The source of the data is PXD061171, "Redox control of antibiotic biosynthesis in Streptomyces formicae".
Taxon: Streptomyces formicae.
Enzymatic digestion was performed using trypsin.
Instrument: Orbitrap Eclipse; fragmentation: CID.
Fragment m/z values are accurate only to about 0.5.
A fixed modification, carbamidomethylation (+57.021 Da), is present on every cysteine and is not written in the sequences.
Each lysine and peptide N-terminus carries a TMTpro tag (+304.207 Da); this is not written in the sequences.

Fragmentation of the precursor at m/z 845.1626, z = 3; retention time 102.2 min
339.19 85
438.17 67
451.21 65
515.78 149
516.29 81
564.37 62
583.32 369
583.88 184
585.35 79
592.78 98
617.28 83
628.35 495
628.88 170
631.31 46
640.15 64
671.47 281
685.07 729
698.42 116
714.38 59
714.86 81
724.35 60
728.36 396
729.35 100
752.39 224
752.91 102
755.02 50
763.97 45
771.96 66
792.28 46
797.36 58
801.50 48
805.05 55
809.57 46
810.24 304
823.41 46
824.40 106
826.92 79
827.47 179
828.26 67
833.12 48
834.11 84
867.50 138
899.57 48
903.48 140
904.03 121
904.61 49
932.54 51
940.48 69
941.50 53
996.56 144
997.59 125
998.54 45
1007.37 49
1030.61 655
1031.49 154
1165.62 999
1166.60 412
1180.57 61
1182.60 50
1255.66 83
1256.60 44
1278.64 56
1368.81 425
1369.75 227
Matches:
  PGLVPVYPGALPAGVLPDLEVR, probability 90%
Modified residues: only the fixed ones | Share of listed intensity explained: 70% | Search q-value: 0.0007 | Taxon: Streptomyces formicae | Neutral mass: 2532.466 Da
Peak annotations: 516.29 = y4; 631.31 = y5; 728.36 = y6; 940.48 = y8; 997.59 = y9; 1165.62 = y11; 583.32 = y11 2+; 1278.64 = y12; 640.15 = y12 2+; 752.39 = y15 2+; 834.11 = y16 2+; 671.47 = b4; 867.50 = b6; 1030.61 = b7; 515.78 = b7 2+; 1255.66 = b10; 628.35 = b10 2+; 1368.81 = b11; 685.07 = b11 2+; 903.48 = b16 2+; 823.41 = y7-H2O; 824.40 = y7-NH3; 729.35 = y6 isotope; 941.50 = y8 isotope; 998.54 = y9 isotope; 1031.49 = b7 isotope; 1166.60 = y11 isotope; 1256.60 = b10 isotope; 1369.75 = b11 isotope